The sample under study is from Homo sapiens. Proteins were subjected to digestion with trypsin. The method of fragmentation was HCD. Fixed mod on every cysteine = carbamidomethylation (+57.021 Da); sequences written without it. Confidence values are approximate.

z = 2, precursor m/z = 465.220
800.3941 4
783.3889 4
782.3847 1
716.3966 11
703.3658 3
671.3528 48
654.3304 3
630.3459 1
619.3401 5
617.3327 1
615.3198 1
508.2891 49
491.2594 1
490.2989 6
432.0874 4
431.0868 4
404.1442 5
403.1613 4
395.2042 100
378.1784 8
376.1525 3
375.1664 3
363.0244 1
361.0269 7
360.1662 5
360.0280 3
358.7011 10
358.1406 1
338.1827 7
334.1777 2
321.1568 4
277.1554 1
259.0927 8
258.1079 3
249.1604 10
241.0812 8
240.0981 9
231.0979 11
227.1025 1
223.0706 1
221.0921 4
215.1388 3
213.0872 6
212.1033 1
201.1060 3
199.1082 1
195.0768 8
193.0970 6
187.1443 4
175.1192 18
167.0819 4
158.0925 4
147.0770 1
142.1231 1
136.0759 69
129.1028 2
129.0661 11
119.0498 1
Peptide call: EQ[Deamidated]YLGYR
Posterior probability: 0.90
Alternative assignments: none
Modifications: deamidation on Q2
Theoretical neutral mass: 928.4290 Da
Matched intensity: 73%
Cleavages seen: 6 of 6
Protein's organism: Homo sapiens
Observed mass: 928.425 Da
Residues whose order the peaks leave open: none
Identified fragments: 395.2042 [y(3)]; 136.0759 [Y immonium]; 508.2891 [y(4)]; 671.3528 [y(5)]; 175.1192 [y(1)]; 231.0979 [a(2)]; 249.1604 [internal YL-CO]; 241.0812 [b(2)-H2O]; 378.1784 [y(3)-NH3]; 259.0927 [b(2)]; 338.1827 [y(2)]; 193.0970 [internal GY-CO]; 404.1442 [b(3)-H2O]; 800.3941 [y(6)]; 321.1568 [y(2)-NH3]; 158.0925 [y(1)-NH3]; 221.0921 [internal GY]; 654.3304 [y(5)-NH3]; 334.1777 [internal YLG]; 277.1554 [internal YL]; 491.2594 [y(4)-NH3]